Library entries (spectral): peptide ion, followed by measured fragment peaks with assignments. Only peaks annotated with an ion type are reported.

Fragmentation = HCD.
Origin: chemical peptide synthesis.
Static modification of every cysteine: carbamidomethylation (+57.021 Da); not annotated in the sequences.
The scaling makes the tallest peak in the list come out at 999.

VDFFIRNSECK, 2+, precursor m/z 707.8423
120.081	453	immonium F
129.102	201	y(1)-H2O
130.086	141	y(1)-NH3
133.043	144	immonium C(cam)
147.113	239	y(1)
187.108	127	a(2)
215.103	278	b(2)
235.108	39	DF-CO internal
263.103	34	DF internal
267.149	77	FF-CO internal
289.132	109	y(2)-H2O
290.115	94	y(2)-NH3
295.144	47	FF internal
307.143	752	y(2)
362.171	264	b(3)
410.170	43	DFF internal
418.174	60	y(3)-H2O
436.184	37	y(3)
481.243	74	b(8)-H2O++
509.240	58	b(4)
527.262	114	y(8)++
591.789	44	y(9)-H2O++
592.285	78	y(9)-NH3++
600.795	999	y(9)++
637.258	73	y(5)
649.795	29	y(10)-NH3++
658.309	341	y(10)++
698.838	93	p-H2O++
699.334	133	p-NH3++
775.349	35	y(6)-H2O
776.338	74	y(6)-NH3
793.362	213	y(6)
888.432	37	y(7)-H2O
889.420	80	y(7)-NH3
892.474	51	b(7)
906.446	234	y(7)
951.500	46	a(8)
979.498	70	b(8)
1035.509	38	y(8)-H2O
1036.492	70	y(8)-NH3
1053.513	221	y(8)
1080.548	178	a(9)
1108.542	491	b(9)
1183.560	40	y(9)-NH3
1200.584	153	y(9)
1240.579	57	a(10)
1268.572	107	b(10)
1298.586	47	y(10)-NH3
1315.612	117	y(10)
Probability correct: 99%

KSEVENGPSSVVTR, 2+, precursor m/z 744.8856
175.118	89	y(1)
198.124	40	b(2)-H2O
216.134	50	b(2)
276.167	48	y(2)
345.174	99	b(3)
375.235	75	y(3)
416.250	67	a(4)
426.233	45	b(4)-H2O
444.247	121	b(4)
573.289	191	b(5)
670.298	66	b(6)-NH3
687.333	96	b(6)
726.347	53	b(7)-H2O
735.881	512	p-H2O++
736.377	999	p-NH3++
802.443	477	y(8)
899.465	39	y(9)-NH3
916.486	479	y(9)
1028.502	65	y(10)-NH3
1045.527	485	y(10)
1144.603	247	y(11)
1213.602	56	b(12)
1273.636	152	y(12)
1360.665	303	y(13)
Probability correct: 99%